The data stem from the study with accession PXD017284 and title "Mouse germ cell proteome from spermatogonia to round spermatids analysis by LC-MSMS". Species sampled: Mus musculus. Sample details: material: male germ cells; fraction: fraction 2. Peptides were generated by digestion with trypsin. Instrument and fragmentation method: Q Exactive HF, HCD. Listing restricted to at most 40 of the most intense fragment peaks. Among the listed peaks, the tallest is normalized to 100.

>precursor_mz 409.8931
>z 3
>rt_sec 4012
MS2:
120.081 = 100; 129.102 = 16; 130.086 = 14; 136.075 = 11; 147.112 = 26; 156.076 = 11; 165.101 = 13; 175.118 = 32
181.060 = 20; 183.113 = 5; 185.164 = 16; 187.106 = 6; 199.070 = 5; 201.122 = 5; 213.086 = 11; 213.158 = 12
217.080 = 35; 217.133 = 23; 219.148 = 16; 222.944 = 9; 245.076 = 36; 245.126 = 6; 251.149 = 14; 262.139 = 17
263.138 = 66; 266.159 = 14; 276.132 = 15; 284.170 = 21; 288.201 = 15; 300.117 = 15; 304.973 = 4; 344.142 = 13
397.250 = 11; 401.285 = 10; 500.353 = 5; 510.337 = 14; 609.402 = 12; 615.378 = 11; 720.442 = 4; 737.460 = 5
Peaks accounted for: 120.081 = immonium F | 129.102 = y1-H2O+ | 130.086 = y1-NH3+ | 147.112 = y1+ | 185.164 = VL-CO internal | 213.158 = VL internal | 217.080 = a2+ | 245.076 = b2+ | 251.149 = LH internal | 266.159 = y2-H2O+ | 276.132 = FQ internal | 284.170 = y2+ | 344.142 = b3+ | 397.250 = y3+ | 510.337 = y4+ | 609.402 = y5+ | 720.442 = y6-NH3+ | 737.460 = y6+
Top candidate: DEVFQVLLHK, probability 99%
Mods: none
Molecular formula: C57H90N14O16
Monoisotopic mass: 1226.6659 Da
Bonds covered: 8 of 9
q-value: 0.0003
Protein's organism: Mus musculus
Observed mass: 1226.657 Da
Order not fixed by the main ion series: D1-E2